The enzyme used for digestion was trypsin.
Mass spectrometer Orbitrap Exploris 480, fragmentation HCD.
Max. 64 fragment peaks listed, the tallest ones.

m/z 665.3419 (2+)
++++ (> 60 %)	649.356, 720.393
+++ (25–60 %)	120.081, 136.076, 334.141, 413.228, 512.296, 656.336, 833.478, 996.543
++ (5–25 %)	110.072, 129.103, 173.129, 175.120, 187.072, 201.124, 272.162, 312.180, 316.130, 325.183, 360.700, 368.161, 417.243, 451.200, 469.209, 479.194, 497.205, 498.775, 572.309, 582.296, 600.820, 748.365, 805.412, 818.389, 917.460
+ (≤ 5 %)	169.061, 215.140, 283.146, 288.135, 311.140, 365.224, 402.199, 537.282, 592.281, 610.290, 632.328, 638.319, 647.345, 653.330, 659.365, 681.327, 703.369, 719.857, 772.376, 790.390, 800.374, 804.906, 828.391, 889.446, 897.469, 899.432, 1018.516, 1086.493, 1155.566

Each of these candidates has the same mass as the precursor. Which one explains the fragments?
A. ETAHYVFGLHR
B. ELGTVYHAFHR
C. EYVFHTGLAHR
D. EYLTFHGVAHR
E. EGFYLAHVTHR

EGFYLAHVTHR, labeled E. Matched ions (b and y): 5 for A, 5 for B, 5 for C, 5 for D and 22 for E.

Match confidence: 99%
Peak assignments:
immonium H 110.072
immonium F 120.081
immonium Y 136.076
b2-H2O 169.061
int. VT-CO 173.129
y1 175.120
b2 187.072
int. VT 201.124
int. FY-CO 283.146
int. FY 311.140
y2 312.180
b3-H2O 316.130
y5^2+ 325.183
b3 334.141
y6^2+ 360.700
int. GFY 368.161
y3 413.228
y7^2+ 417.243
a4 469.209
b4-H2O 479.194
b4 497.205
y8^2+ 498.775
y4 512.296
y9^2+ 572.309
a5 582.296
b5-H2O 592.281
y10^2+ 600.820
b5 610.290
y5-NH3 632.328
y5 649.356
a6 653.330
precursor-H2O^2+ 656.336
b6 681.327
y6-NH3 703.369
y6 720.393
a7 790.390
b7-H2O 800.374
b7 818.389
y7 833.478
b8 917.460
y8 996.543
b10 1155.566